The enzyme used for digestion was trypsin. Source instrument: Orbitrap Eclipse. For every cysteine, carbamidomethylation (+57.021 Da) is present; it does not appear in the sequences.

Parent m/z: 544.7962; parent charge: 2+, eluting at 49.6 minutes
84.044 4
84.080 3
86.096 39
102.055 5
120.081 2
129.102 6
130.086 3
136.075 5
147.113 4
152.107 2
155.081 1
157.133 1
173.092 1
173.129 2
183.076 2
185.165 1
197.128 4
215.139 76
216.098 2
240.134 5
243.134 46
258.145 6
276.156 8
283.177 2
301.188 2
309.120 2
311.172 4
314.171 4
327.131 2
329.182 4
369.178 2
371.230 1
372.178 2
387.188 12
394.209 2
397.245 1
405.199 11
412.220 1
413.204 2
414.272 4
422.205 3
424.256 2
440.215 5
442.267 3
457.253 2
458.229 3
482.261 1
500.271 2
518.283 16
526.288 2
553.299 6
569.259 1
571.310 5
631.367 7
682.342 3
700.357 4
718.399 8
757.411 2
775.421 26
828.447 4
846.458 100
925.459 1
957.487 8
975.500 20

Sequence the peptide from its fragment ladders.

Precursor record: m/z 544.7962 | charge 2+ | neutral mass 1087.578 Da.

The y ions, taken from the C-terminus, build up from water plus a proton (19.018):
y1 147.113: +128.095 = K
y2 276.156: +129.043 = E
y3 405.199: +129.043 = E
y4 518.283: +113.084 = L/I
y5 631.367: +113.084 = L/I
y6 718.399: +87.032 = S
y7 775.421: +57.022 = G
y8 846.458: +71.037 = A
y9 975.500: +129.042 = E
From the end of the y ladder to the whole peptide (MH+): 113.09 = L/I

b ladder, read from the N-terminal end, beginning with a proton (1.007):
b2 243.134: +242.127 = a gap consistent with E + L/I, or K + N
b3 314.171: +71.037 = A
b5 458.229: +144.058 = a gap consistent with G + S
b6 571.310: +113.081 = L/I

LEAGSLLEEK matches; calculated mass 1087.576 Da. Caveat: nothing in these steps tells L from I.

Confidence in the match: almost certain
Ions assigned: imm. E-H2O = 84.044, imm. K-NH3 = 84.080, imm. L/I = 86.096, imm. E = 102.055, y1-H2O = 129.102, y1-NH3 = 130.086, y1 = 147.113, a2 = 215.139, int(AGS) = 216.098, b2 = 243.134, y2-H2O = 258.145, y2 = 276.156, b3 = 314.171, int(AGSL) = 329.182, int(GSLL) = 371.230, int(LEE) = 372.178, y3-H2O = 387.188, y3 = 405.199, b5-H2O = 440.215, b5 = 458.229, y4-H2O = 500.271, y4 = 518.283, b6-H2O = 553.299, b6 = 571.310, y5 = 631.367, y6 = 718.399, y7-H2O = 757.411, y7 = 775.421, y8-H2O = 828.447, y8 = 846.458, y9-H2O = 957.487, y9 = 975.500